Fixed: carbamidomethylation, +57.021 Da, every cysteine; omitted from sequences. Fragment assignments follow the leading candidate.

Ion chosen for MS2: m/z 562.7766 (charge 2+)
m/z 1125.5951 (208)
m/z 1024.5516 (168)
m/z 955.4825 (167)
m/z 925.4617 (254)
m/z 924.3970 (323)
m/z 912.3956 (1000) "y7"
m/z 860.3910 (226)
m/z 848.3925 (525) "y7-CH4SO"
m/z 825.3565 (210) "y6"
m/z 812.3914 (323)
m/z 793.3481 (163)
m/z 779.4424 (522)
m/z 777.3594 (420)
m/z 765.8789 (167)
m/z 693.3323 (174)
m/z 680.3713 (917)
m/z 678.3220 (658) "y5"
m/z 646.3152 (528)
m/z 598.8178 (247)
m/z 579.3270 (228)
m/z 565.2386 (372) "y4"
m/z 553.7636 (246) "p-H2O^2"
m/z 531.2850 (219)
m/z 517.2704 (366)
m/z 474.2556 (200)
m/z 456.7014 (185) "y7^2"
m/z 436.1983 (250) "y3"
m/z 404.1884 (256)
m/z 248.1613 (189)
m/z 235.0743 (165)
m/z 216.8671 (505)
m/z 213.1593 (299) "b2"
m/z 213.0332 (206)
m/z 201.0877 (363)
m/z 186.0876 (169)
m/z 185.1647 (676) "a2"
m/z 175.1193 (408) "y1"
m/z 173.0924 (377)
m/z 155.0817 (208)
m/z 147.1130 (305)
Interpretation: VLSM(+15.99)LETCR
ID confidence: 99%
Modifications: oxidation on M4
Theoretical neutral mass: 1123.5366 Da
Precursor mass error: +1.8 ppm
Share of listed intensity explained: 36%
Bonds covered: 6 of 8
Protein's organism: Bos taurus
Looks chimeric with: AEM(+15.99)MELNDR (2+), giving b2 201.09, y3 404.19, y4 517.27, y5 646.32, y6 777.36, y7 924.40

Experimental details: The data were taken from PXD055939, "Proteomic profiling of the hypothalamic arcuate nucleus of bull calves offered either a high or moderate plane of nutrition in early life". The sample derives from Bos taurus. Conditions of this sample: material: hypothalamic arcuate nucleus. The protein sample was treated with trypsin for digestion. Instrument: Q Exactive HF; fragmentation: HCD.